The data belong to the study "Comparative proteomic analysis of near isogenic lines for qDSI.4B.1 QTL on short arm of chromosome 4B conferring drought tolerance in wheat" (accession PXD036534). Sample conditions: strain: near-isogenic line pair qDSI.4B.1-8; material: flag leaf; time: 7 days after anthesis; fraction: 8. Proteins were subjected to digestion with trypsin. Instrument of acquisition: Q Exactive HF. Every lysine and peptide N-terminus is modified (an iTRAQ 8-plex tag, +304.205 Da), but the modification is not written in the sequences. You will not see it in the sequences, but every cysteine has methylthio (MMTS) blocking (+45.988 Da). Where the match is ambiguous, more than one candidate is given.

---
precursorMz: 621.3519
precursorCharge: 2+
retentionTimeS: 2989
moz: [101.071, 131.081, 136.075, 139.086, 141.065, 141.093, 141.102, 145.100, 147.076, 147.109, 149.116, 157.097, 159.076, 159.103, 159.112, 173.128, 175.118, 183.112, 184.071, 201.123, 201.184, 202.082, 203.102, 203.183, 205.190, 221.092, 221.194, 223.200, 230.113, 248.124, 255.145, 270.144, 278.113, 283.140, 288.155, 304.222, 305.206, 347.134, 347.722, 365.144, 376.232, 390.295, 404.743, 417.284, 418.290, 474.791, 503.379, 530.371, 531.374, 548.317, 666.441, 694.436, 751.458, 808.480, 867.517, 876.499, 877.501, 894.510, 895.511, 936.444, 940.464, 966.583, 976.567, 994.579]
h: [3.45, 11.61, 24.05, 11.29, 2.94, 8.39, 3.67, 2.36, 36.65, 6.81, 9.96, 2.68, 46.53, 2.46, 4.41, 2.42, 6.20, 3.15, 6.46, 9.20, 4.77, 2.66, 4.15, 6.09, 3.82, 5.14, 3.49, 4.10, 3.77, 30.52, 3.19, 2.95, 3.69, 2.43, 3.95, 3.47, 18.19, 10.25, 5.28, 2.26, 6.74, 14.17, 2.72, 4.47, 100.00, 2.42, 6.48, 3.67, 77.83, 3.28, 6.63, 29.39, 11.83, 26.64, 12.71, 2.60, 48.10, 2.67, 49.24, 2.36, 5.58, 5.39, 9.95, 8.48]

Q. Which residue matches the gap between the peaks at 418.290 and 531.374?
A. Observed difference: 113.084. Matching residue: leucine or isoleucine (L/I). Residue mass: 113.084.

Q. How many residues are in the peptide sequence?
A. It has 10 residues.

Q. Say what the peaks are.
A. TG-CO internal 131.081; immonium Y 136.075; TG-H2O internal 141.065; y2 147.076; TG internal 159.076; VT-CO internal 173.128; VT-H2O internal 183.112; GGS-H2O internal 184.071; VT internal 201.123; GGS internal 202.082; YG internal 221.092; y3-H2O 230.113; y3 248.124; SVT-H2O internal 270.144; YGG internal 278.113; SVT internal 288.155; YGGS internal 365.144; a1 390.295; b1 418.290; a2 503.379; b2 531.374; a3 666.441; b3 694.436; b4 751.458; b5 808.480; a6 867.517; b6-H2O 877.501; b6 895.511; a7 966.583; b7-H2O 976.567; b7 994.579

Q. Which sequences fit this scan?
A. {"IIYGGSVTGA": "99%"}